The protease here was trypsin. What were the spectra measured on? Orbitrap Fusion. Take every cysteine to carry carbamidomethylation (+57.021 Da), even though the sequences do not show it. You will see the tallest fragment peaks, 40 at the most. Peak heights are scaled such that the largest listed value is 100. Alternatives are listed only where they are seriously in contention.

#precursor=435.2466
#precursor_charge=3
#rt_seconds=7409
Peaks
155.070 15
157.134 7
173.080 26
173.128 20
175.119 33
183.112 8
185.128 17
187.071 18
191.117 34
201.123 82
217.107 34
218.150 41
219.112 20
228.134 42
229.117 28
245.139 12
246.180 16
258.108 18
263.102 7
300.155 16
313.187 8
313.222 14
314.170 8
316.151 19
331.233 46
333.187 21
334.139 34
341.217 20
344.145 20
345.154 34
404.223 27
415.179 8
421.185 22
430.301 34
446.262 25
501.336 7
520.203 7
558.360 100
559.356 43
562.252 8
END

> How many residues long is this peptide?
Length: 13 residues.

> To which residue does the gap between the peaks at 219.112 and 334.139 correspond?
With a residue mass of 115.027, aspartate (D) matches the gap of 115.027.

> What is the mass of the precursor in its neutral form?
1302.718 Da, which is the difference m/z − 1.00728 multiplied by 3.

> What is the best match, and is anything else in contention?
1. AFDIDALGAVLAK	99%

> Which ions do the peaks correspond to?
- int. AL-CO, 157.134
- int. AL, 185.128
- int. DA, 187.071
- a2, 191.117
- y2-NH3, 201.123
- y2, 218.150
- b2, 219.112
- int. GAV, 228.134
- int. DI, 229.117
- int. FD, 263.102
- int. IDA, 300.155
- int. ALGA, 313.187
- y3-H2O, 313.222
- y3, 331.233
- b3, 334.139
- int. LGAV, 341.217
- int. DID, 344.145
- int. DIDA, 415.179
- y4, 430.301
- y5, 501.336
- y6, 558.360
- b5, 562.252

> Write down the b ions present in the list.
b2, b3 and b5.

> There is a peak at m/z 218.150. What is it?
At m/z 218.150 the ion is y2, which denotes the last 2 residues (AK), charge 1+.

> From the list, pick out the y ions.
y2, y3, y4, y5 and y6.

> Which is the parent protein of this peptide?
Saccharopine dehydrogenase, putative (SPO3309, Q5LNA3, Ruegeria pomeroyi), residues 49 to 61.